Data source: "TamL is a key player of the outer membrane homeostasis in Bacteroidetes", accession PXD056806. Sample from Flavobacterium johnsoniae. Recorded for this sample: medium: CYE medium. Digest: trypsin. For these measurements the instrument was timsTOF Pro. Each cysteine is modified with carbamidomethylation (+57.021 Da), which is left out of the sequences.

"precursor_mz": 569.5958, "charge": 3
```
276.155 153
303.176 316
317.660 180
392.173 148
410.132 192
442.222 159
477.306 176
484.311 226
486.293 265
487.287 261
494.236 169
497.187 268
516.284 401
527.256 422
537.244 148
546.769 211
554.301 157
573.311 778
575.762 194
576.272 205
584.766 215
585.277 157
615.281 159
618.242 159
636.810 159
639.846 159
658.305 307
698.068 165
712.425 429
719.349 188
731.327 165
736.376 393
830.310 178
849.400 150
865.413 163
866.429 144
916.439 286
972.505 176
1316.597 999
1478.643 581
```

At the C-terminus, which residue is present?
Residue: lysine (K).

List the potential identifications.
- EVYFDHDWEPIEK | 99%

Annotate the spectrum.
| m/z | ion |
|---|---|
| 276.16 | y2+ |
| 486.29 | y4+ |
| 527.26 | y8++ |
| 575.76 | y9-H2O++ |
| 584.77 | y9++ |
| 658.31 | y10++ |
| 731.33 | y11-NH3++ |
| 916.44 | y7+ |
| 1478.64 | y11+ |
Looks chimeric with: KIIEDIMEYGNVQR [z=3] - y2+ 303.18, b4+ 484.31, y5+ 573.31, b6+ 712.43, y6+ 736.38, y7+ 865.41, b8+ 972.51